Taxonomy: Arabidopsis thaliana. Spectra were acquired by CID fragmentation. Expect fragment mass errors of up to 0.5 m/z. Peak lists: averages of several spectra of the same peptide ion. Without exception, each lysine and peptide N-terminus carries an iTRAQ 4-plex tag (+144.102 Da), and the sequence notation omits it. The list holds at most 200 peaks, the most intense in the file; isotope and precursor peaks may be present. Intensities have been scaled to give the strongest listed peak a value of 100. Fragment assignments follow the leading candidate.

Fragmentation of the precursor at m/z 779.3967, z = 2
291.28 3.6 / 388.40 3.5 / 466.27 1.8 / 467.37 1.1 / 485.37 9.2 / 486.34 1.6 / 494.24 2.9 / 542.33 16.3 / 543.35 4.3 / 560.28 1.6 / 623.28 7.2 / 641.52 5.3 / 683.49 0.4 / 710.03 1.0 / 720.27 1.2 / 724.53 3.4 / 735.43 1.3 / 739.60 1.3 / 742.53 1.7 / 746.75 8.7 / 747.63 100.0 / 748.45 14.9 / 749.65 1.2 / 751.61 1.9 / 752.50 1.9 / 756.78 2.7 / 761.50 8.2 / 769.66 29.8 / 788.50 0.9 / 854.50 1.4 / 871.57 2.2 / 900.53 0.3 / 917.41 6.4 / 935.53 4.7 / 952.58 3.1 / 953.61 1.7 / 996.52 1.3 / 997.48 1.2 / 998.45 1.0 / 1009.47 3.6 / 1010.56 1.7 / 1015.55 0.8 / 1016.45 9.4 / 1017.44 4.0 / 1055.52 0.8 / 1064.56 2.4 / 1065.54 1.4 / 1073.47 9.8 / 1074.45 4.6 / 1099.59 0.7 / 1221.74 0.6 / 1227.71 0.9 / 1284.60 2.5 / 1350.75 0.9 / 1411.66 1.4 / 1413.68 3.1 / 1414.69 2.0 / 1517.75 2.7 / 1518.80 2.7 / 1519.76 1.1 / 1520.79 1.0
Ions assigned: y4 at 542.33; b8 at 1073.47; b7 at 1016.45; y3 at 485.37; b4 at 623.28; b6 at 917.41; y5 at 641.52; y7 at 935.53; b8 13C at 1074.45; y4 13C at 543.35; b7 13C at 1017.44; y1 at 291.28; y2 at 388.40; b3 at 494.24; y10 at 1284.60; y8 at 1064.56; y3 13C at 486.34; y8 13C at 1065.54
Putative peptide: EGYEFM(ox)VGPPK
Confidence: very high
Molecular formula: C66[13C]6H108N14[15N]2O20S | Bond coverage: 8 of 10 | Source protein: Putative elongation factor TypA-like SVR3, chloroplastic (SVR3, F4K410) | Stretches of unproven order: G2-Y3, F5-M6